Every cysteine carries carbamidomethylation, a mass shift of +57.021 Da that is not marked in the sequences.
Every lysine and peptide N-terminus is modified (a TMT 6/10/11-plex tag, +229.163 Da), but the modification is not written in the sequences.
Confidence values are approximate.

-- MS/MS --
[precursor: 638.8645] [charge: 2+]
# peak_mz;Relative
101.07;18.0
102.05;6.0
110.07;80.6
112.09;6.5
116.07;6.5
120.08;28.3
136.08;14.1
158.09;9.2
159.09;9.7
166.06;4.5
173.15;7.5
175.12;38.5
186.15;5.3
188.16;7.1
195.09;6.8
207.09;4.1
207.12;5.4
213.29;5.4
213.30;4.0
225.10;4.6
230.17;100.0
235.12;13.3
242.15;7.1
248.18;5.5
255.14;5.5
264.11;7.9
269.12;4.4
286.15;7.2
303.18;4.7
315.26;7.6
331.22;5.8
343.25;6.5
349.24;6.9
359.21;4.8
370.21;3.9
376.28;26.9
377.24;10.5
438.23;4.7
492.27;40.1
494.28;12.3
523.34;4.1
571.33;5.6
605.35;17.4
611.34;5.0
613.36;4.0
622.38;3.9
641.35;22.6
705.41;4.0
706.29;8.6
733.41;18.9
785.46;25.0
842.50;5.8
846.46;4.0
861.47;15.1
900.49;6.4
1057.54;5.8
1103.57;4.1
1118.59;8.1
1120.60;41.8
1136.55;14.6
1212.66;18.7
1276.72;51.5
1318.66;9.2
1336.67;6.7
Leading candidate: FDLQQLQR (0.99)
Chemical formula: C54[13C]4H94N15[15N]O16
Mass error: +0.5 ppm
Bond coverage: 7 of 7
From protein: Protein CASP (CUX1, Q13948)
Measured neutral mass: 1275.714 Da
Interpreted peaks: [(175.12, "y1"), (303.18, "y2"), (785.46, "y6"), (900.49, "y7"), (377.24, "b1"), (492.27, "b2"), (605.35, "b3"), (733.41, "b4"), (861.47, "b5"), (158.09, "y1-NH3"), (286.15, "y2-NH3"), (349.24, "a1"), (705.41, "a4"), (1276.72, "parent"), (370.21, "internal LQQ"), (101.07, "Q immonium"), (112.09, "R-NH3 immonium"), (120.08, "F immonium"), (230.17, "whole tag")]

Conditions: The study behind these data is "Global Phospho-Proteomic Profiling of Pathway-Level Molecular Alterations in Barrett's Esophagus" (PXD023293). Sample source (organism): Homo sapiens. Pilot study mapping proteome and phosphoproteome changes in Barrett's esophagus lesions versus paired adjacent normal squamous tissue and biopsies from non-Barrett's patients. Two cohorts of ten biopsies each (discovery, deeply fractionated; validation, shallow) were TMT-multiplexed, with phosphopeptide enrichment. The sample: material: esophageal biopsy; multiplexed: Barrett's esophagus, paired adjacent normal and non-Barrett's control biopsies. The proteins underwent trypsin digestion. The experiment used Q Exactive HF-X as its mass spectrometer. Processing: isotope clusters collapsed and converted to charge 1; other peaks left as measured.